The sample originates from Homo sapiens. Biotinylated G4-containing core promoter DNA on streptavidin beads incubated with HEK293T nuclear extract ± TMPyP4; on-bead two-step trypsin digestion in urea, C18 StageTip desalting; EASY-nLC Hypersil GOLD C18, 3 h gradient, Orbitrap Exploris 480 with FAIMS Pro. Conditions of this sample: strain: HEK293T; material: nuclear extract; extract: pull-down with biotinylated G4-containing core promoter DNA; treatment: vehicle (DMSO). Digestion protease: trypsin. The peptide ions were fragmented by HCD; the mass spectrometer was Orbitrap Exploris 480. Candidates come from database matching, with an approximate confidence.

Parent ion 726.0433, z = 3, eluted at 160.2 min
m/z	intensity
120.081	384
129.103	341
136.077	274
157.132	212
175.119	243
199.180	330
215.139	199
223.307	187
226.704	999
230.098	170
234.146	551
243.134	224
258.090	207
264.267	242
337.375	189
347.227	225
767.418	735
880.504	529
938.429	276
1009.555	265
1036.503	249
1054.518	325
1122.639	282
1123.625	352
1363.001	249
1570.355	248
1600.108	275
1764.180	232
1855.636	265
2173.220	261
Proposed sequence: ILAC[Carbamidomethyl]HGTDSVLELFC[Carbamidomethyl]ILSK
Probability: 90%
Chemical formula: C96H158N24O29S2 | Precursor error: +0.6 ppm | Matched intensity: 49% | Bonds covered: 6 of 18 | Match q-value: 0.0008 | Protein match: WD repeat-containing protein 3 (WDR3, Q9UNX4) | Location: 293-311 | Neutral mass: 2175.108 Da
What each peak is:
- y6, 767.418
- y2, 234.146
- y7, 880.504
- imm F, 120.081
- y1-18, 129.103
- a2, 199.180
- b10, 1054.518
- y9, 1122.639
- y8, 1009.555
- b10-18, 1036.503
- y3, 347.227
- int LE, 243.134
- int LE-28, 215.139